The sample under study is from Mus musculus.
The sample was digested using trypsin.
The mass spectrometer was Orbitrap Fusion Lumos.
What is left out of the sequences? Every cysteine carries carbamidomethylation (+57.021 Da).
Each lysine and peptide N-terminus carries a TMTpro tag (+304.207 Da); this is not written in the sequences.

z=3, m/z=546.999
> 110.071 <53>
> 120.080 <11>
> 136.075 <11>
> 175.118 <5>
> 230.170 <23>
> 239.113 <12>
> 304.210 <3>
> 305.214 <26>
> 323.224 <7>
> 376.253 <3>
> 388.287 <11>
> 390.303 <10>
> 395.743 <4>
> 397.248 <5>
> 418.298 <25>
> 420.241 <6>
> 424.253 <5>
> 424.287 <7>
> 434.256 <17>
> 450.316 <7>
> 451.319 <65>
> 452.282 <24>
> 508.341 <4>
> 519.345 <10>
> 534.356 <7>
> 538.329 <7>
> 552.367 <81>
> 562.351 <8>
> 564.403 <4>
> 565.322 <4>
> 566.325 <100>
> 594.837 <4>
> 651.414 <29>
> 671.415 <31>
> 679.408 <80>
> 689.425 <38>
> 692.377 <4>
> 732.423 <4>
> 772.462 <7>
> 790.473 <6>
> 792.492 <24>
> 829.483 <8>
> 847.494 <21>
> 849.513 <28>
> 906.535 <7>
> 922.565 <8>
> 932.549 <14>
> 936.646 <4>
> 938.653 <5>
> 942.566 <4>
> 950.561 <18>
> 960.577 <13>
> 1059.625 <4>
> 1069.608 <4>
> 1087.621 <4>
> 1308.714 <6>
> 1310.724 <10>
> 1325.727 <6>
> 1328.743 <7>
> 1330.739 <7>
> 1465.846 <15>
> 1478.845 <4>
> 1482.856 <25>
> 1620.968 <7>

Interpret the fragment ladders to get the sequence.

Precursor (3+) at m/z 546.999: neutral mass 1637.975 Da.

Start at 19.018 (water plus a proton) and follow the y series from the C-terminus:
y1 451.319: +432.301 = K(+304.21)
y2 552.367: +101.048 = T
y3 689.425: +137.058 = H
y4 790.473: +101.048 = T
y5 847.494: +57.021 = G
y6 960.577: +113.083 = L/I
The whole peptide (MH+) lies 678.41 above the last y ion, matching an unread stretch

b-ion ladder, read starting at the N-terminus, from a single proton (1.007):
b1 452.282: +451.275 = F with the terminal +304.21
b2 566.325: +114.043 = N
b3 679.408: +113.083 = L/I
b4 792.492: +113.084 = L/I
b5 849.513: +57.021 = G
b6 950.561: +101.048 = T
b7 1087.621: +137.060 = H
Delta (MH+ - H2O - last b): 533.35 = a mass that would fit K(+304.21) + T

The matched peptide reads FNILGTHTK and has a calculated mass of 1637.975 Da. Caveat: nothing in these steps tells L from I.

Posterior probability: 99%
Identified fragments:
mz,ion
566.33,b2
552.37,y2
679.41,b3
451.32,y1
110.07,Imm-H
689.43,y3
671.42,y3-H2O
651.41,a3
849.51,b5
305.21,tag ion
452.28,b1
792.49,b4
847.49,y5
950.56,b6
932.55,b6-H2O
960.58,y6
239.11,int TH
120.08,Imm-F
829.48,y5-H2O
922.57,a6
772.46,y4-H2O
424.29,a1
538.33,a2
534.36,y2-H2O
790.47,y4
424.25,y5^2
1069.61,b7-H2O
1087.62,b7
1059.63,a7
395.74,y4^2
942.57,y6-H2O
594.84,b8^2